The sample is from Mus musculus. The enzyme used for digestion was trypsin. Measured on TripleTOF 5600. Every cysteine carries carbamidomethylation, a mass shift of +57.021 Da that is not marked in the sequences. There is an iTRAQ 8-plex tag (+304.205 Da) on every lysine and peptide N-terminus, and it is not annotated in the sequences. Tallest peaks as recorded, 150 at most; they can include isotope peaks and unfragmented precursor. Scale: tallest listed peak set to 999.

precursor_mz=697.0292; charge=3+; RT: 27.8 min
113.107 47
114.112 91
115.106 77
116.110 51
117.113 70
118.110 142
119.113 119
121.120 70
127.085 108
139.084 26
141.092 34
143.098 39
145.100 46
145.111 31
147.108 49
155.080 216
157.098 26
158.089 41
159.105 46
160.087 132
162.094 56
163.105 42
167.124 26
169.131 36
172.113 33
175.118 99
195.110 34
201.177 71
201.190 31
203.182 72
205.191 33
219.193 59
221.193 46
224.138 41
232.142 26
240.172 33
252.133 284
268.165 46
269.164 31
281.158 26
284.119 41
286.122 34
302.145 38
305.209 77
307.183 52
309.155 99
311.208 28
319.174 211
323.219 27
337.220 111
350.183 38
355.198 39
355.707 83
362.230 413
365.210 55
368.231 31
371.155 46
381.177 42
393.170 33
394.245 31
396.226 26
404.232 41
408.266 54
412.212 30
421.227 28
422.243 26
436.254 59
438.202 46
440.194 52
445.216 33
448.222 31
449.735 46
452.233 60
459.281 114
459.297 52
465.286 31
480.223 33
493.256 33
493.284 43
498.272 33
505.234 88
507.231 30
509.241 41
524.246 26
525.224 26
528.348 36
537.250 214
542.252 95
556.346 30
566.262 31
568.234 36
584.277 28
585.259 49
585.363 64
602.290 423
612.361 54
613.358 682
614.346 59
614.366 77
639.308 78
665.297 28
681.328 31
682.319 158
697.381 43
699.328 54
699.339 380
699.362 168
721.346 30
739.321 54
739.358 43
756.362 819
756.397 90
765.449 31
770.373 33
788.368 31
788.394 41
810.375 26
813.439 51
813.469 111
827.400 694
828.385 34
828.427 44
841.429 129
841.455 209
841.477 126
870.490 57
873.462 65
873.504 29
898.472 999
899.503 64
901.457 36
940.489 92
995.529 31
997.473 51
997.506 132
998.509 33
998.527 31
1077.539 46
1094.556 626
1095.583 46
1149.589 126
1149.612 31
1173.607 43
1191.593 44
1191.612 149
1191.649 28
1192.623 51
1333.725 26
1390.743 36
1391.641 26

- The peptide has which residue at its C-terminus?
  The residue is arginine (R).

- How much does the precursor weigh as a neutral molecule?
  The m/z less the proton mass (1.00728), all multiplied by 3, is 2088.066 Da.

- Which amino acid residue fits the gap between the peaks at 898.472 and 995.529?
  A gap of 97.057 fits proline (P), residue mass 97.053.

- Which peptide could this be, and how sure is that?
  - GPPGPMGPPGLAGPPGESGR [99%]

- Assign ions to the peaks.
  y1+: 175.118
y2+: 232.142
y3+: 319.174
y3++: 160.087
y4+: 448.222
y5+: 505.234
y6+: 602.290
y7+: 699.339
y8+: 756.362
y9+: 827.400
y10+: 940.489
y11+: 997.506
y12+: 1094.556
y13+: 1191.612
b1+: 362.230
b2+: 459.281
b3+: 556.346
b4+: 613.358
b6+: 841.455
b7+: 898.472
b8+: 995.529
b10+: 1149.589
b12+: 1333.725
b13+: 1390.743
y3-NH3+: 302.145
y6-H2O+: 584.277
y6-NH3+: 585.259
y7-H2O+: 681.328
y7-NH3+: 682.319
y8-NH3+: 739.321
y9-NH3+: 810.375
y12-NH3+: 1077.539
y13-H2O+: 1173.607
a3+: 528.348
a4+: 585.363
int. PG-CO: 127.085
int. PG: 155.080
int. PP: 195.110
int. PPG: 252.133
int. PGL: 268.165
int. GPM: 286.122
int. GPPG: 309.155
int. PGES: 371.155
int. PPGE: 381.177
int. PGLAG: 396.226
int. PPGLA: 436.254
int. PGPMG: 440.194
int. PPGPM: 480.223
int. PPGPMG: 537.250
reporter: 113.107
reporter: 114.112
reporter: 115.106
reporter: 116.110
reporter: 117.113
reporter: 118.110
reporter: 119.113
reporter: 121.120
b4+ isotope: 614.366
y11+ isotope: 998.509
y13+ isotope: 1192.623

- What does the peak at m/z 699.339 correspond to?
  The m/z 699.339 peak is y7+, meaning the last 7 residues (PPGESGR), charge 1+.

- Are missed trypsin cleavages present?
  No missed sites.

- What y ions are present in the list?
  y1, y2, y3, y4, y5, y6, y7, y8, y9, y10, y11, y12 and y13.